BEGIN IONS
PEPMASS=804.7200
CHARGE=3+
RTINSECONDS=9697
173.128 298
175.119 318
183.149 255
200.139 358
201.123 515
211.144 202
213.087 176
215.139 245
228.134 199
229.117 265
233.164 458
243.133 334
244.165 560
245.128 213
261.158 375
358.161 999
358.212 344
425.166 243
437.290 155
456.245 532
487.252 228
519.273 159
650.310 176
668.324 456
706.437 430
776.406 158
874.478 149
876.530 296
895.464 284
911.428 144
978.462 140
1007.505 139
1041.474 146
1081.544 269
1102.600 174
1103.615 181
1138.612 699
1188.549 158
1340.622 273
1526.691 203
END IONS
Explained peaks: 201.123: y2-NH3 | 233.164: a2 | 261.158: b2 | 200.139: y2-H2O | 650.310: y6 | 1188.549: y10 | 1041.474: y9
Suggested sequence: IFVEESIYDKFVEYSSEEAK
Assignment confidence: 60%

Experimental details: Sample from Schistosoma mansoni. Recorded for this sample: material: male head; time: adult, 45 days after mouse infection; sex: male. Protein cleavage by trypsin.